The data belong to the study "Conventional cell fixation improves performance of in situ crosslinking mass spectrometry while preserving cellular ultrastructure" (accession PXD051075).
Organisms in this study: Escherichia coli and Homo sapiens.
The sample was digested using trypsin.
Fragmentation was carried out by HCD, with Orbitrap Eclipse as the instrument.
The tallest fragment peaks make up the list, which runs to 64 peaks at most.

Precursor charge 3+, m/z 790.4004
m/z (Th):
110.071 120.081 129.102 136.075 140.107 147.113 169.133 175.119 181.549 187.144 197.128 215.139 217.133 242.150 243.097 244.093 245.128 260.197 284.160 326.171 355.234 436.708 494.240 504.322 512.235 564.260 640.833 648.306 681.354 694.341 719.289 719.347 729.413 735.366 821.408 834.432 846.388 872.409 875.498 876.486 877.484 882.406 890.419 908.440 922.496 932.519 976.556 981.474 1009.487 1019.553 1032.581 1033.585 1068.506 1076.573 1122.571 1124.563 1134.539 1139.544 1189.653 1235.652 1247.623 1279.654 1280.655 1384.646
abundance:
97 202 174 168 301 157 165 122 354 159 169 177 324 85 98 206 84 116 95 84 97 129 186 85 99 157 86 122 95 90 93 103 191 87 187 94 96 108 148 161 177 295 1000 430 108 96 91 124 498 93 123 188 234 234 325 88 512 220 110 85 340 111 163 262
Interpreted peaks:
- y1 +K, 147.113
- y2 +I, 260.197
- y3^2 +L, 187.144
- y4 +M, 504.322
- y7 +SDD, 821.408
- y8 +S, 908.440
- y9 +T, 1009.487
- y10 +L, 1122.571
- y11 +I, 1235.652
- y18^3, 681.354
- b5, 564.260
- b8 +PTQ, 890.419
- b9^2 +P, 494.240
- b10 +F, 1134.539
- b11 +I, 1247.623
- y1-H2O, 129.102
- b8-H2O, 872.409
- b8-H2O^2, 436.708
- internal-LT-H2O, 197.128
- internal-LT, 215.139
- internal-PF-CO, 217.133
- internal-PF, 245.128
- imm H, 110.071
- imm F, 120.081
Top candidate: C(+39.99)IAVHPTQPFILTSSDDMLIK 70%
Neutral mass: 2368.179 Da